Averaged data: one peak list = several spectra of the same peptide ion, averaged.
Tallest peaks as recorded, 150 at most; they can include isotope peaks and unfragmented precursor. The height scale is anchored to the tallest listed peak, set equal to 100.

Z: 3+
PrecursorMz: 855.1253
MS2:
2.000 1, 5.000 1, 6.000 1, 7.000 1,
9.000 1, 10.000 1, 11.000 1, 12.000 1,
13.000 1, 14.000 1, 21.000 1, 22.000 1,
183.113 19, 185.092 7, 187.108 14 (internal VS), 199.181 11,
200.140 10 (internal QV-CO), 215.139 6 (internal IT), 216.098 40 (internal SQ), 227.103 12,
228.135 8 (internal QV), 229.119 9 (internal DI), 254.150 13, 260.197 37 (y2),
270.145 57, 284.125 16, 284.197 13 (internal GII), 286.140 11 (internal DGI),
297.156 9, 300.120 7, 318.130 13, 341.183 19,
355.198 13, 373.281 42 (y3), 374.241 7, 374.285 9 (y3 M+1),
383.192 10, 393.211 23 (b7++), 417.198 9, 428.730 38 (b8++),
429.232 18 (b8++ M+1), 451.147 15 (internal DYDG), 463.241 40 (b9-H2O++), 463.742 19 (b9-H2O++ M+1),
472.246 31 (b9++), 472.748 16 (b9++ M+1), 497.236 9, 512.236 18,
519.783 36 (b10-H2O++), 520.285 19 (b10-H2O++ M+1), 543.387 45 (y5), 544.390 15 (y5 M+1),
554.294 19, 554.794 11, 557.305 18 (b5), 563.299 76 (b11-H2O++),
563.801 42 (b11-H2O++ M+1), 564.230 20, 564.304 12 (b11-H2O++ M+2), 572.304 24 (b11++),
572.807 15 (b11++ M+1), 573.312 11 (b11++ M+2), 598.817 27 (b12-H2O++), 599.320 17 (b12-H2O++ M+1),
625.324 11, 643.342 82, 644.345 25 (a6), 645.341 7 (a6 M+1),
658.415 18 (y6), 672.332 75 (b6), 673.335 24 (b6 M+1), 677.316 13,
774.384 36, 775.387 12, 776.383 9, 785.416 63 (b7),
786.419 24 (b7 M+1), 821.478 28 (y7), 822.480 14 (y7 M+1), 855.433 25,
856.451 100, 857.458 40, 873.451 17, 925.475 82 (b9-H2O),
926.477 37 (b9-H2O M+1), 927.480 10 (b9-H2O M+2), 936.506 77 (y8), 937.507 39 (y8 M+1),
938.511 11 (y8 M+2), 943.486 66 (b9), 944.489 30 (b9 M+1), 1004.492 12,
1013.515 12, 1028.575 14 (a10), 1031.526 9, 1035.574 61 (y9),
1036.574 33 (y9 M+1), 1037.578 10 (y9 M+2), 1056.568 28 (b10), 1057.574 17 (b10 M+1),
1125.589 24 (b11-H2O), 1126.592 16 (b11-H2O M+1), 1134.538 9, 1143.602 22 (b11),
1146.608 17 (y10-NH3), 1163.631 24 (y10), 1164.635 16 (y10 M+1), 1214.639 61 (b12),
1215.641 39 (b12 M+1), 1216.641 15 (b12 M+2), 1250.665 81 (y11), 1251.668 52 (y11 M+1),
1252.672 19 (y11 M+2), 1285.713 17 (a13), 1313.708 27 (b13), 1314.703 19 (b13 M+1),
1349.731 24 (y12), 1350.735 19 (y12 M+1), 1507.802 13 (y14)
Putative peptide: RAITDDIASLSAVSQVDYDGIILK 0.99
Mods: none | Formula: C112H187N29O39 | Explained intensity: 75% | Cleavages seen: 17 of 23 | From protein: Protein HemX (hemX, P09127) | Species: Escherichia coli

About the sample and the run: Source organism: Escherichia coli. The method of fragmentation was HCD.